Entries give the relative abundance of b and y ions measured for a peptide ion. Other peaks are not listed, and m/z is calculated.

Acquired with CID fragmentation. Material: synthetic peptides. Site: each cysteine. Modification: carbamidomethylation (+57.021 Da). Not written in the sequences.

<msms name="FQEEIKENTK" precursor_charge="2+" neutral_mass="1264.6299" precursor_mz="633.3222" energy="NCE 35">
<mz>248.1605 276.1343 362.2034 388.2029 405.1768 491.2460 495.7588 534.2195 559.7880 619.3409 647.3035 732.4250 775.3985 861.4677 904.4411 990.5102 1018.4840 1118.5688 1119.5317</mz>
<intensity>50 370 110 50 120 230 130 160 150 460 70 350 20 350 80 999 50 10 80</intensity>
<annotation>"y2" "b2" "y3" "b6²⁺" "b3" "y4" "y8²⁺" "b4" "y9²⁺" "y5" "b5" "y6" "b6" "y7" "b7" "y8" "b8" "y9" "b9"</annotation>
</msms>

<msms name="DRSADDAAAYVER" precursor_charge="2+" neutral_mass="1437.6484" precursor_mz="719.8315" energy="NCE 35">
<mz>272.1353 430.2045 545.2314 566.2933 637.3304 660.2584 662.3180 708.3675 779.4046 802.3326 873.3697 894.4316 1009.4585 1036.4330 1080.4956 1135.5015 1167.5277 1264.5441</mz>
<intensity>10 50 280 30 40 340 999 30 470 20 50 320 40 40 20 20 70 70</intensity>
<annotation>"b2" "b4" "b5" "y4" "y5" "b6" "y12²⁺" "y6" "y7" "b8" "b9" "y8" "y9" "b10" "y10" "b11" "y11" "b12"</annotation>
</msms>

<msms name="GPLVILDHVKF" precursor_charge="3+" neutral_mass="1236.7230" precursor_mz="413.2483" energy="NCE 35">
<mz>155.0815 166.0863 265.6579 268.1656 294.1812 323.1714 367.2340 379.7134 393.2496 436.2554 480.3181 485.7896 530.3085 536.8293 542.3317 590.8581 593.4021 645.3355 758.4196 871.5036</mz>
<intensity>170 30 50 130 30 40 100 80 30 490 40 829 20 20 999 20 30 50 80 60</intensity>
<annotation>"b2" "y1" "y4²⁺" "b3" "y2" "y5²⁺" "b4" "y6²⁺" "y3" "y7²⁺" "b5" "y8²⁺" "y4" "b10²⁺" "y9²⁺" "y10²⁺" "b6" "y5" "y6" "y7"</annotation>
</msms>

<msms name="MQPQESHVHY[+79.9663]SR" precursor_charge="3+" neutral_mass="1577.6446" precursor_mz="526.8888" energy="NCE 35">
<mz>260.1064 419.6793 483.2031 505.1806 611.7537 660.2800 838.3512</mz>
<intensity>120 20 30 20 30 999 20</intensity>
<annotation>"b2" "b7²⁺" "y7²⁺" "y3" "y9²⁺" "y10²⁺" "b7"</annotation>
</msms>